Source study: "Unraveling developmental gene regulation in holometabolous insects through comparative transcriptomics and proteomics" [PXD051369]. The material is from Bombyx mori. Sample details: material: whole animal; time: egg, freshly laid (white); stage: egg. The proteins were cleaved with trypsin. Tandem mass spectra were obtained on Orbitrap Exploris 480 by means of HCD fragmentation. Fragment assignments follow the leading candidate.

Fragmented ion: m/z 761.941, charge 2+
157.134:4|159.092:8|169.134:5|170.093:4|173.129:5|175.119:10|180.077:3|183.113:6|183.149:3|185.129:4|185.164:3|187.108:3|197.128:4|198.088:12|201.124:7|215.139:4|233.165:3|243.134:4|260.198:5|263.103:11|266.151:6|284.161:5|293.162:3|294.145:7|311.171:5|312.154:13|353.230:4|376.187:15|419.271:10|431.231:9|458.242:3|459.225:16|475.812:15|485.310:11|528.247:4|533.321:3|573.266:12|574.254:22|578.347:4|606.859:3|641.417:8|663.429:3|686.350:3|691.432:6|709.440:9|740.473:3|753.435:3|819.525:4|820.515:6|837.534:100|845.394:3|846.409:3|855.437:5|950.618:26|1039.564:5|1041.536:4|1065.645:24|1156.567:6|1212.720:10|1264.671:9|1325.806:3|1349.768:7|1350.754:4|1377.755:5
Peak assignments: y8+ 837.534 | y9+ 950.618 | y10+ 1065.645 | y9++ 475.812 | internal-LFD 376.187 | b5+ 573.266 | b2+ 198.088 | internal-FD 263.103 | y5+ 485.310 | y8++ 419.271 | y11+ 1212.720 | y6+ 641.417 | b3-NH3+ 294.145 | internal-S(-18.01)L 183.113 | y8-NH3+ 820.515 | b3+ 311.171 | y2+ 260.198 | internal-PV-CO 169.134 | internal-AI 185.129 | internal-AI-CO 157.134 | internal-PV 197.128 | internal-PVR 353.230 | a2+ 170.093 | internal-PVRPGA 578.347 | y7+ 740.473 | b6+ 686.350 | y12+ 1325.806 | b3-H2O+ 293.162 | b2-H2O+ 180.077 | precursor-NH3++ 753.435 | y10++ 533.321 | y11++ 606.859 | b4+ 458.242
Ranking:
#1 QS(-18.01)LFDLPVRPGAIK - strong
Modifications: dehydration on S2
Chemical formula: C71H115N19O18
Cleavages seen: 9 of 13
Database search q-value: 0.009
Neutral mass: 1521.867 Da
Order not fixed by the main ion series: Q1-S2, P10-A12, I13-K14